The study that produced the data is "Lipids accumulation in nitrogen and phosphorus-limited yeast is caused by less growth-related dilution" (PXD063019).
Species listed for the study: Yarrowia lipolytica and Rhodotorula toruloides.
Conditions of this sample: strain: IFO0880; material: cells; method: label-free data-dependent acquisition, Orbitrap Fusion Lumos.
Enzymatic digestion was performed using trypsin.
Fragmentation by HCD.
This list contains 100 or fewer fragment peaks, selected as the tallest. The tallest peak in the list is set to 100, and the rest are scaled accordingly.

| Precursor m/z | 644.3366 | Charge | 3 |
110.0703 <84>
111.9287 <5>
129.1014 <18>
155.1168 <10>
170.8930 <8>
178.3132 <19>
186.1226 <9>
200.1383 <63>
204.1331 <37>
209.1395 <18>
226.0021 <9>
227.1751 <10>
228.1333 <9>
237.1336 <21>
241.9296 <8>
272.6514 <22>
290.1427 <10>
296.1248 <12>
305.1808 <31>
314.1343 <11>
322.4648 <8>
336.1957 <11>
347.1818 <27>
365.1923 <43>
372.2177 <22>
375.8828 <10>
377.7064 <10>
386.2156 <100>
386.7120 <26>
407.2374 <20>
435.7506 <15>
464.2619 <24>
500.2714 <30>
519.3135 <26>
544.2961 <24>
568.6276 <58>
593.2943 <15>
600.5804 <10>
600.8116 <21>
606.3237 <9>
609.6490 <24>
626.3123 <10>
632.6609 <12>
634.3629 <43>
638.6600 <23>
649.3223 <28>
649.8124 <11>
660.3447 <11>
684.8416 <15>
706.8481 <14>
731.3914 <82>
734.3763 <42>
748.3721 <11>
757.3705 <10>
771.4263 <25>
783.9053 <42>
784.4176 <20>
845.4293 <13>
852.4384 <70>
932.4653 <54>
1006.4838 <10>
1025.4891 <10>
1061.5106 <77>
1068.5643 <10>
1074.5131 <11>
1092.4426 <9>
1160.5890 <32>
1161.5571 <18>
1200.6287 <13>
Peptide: NLHVVAHVESNPDTLTGK (99%)
Mods: none; Chemical formula: C83H135N25O28; Error: -1.5 ppm; Share of listed intensity explained: 77%; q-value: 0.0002; Measured neutral mass: 1929.988 Da
Assigned peaks: {"204.1331": "y2", "305.1808": "y3", "519.3135": "y5", "731.3914": "y7", "845.4293": "y8", "932.4653": "y9", "1061.5106": "y10", "1160.5890": "y11", "649.3223": "y12^2", "684.8416": "y13^2", "734.3763": "y14^2", "783.9053": "y15^2", "852.4384": "y16^2", "568.6276": "y16^3", "606.3237": "y17^3", "228.1333": "b2", "365.1923": "b3", "464.2619": "b4", "634.3629": "b6", "771.4263": "b7", "386.2156": "b7^2", "435.7506": "b8^2", "500.2714": "b9^2", "600.8116": "b11^2", "706.8481": "b13^2", "757.3705": "b14^2", "129.1014": "y1-H2O", "186.1226": "y2-H2O", "347.1818": "b3-H2O", "377.7064": "b7-NH3^2", "1068.5643": "b10-H2O", "748.3721": "b14-H2O^2", "200.1383": "a2", "638.6600": "precursor-NH3^3", "209.1395": "internal HV-CO", "237.1336": "internal HV", "296.1248": "internal PDT-H2O", "314.1343": "internal PDT", "407.2374": "internal HVVA", "110.0703": "Imm-H"}